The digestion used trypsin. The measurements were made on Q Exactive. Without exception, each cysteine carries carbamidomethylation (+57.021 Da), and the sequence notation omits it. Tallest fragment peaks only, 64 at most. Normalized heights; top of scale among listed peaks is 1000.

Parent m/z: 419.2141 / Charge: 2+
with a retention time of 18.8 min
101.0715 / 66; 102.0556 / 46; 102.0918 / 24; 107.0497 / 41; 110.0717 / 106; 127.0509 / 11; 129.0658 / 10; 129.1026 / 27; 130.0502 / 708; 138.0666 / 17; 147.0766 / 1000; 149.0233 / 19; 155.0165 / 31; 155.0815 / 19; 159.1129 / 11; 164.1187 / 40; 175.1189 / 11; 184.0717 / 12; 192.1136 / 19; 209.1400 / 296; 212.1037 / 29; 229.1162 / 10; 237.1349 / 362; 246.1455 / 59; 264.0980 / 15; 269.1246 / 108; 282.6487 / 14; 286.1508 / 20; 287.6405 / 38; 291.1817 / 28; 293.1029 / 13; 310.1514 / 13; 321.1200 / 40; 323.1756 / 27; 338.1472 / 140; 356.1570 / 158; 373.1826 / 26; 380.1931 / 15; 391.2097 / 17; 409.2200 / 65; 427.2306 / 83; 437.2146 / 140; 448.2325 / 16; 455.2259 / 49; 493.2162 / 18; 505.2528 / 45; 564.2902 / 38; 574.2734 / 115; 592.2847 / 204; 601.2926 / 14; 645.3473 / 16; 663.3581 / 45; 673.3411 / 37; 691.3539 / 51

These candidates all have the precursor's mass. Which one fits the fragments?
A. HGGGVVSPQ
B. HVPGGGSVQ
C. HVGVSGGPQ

HVPGGGSVQ, choice B.

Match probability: 99%
Annotation: 147.0766 = y1; 246.1455 = y2; 601.2926 = y7; 237.1349 = b2; 391.2097 = b4; 448.2325 = b5; 505.2528 = b6; 592.2847 = b7; 691.3539 = b8; 129.0658 = y1-H2O; 130.0502 = y1-NH3; 229.1162 = y2-NH3; 574.2734 = b7-H2O; 287.6405 = b7-H2O^2; 673.3411 = b8-H2O; 209.1400 = a2; 564.2902 = a7; 663.3581 = a8; 155.0815 = PG internal; 212.1037 = PGG internal; 269.1246 = PGGG internal; 356.1570 = PGGGS internal; 455.2259 = PGGGSV internal; 101.0715 = imm(Q); 110.0717 = imm(H)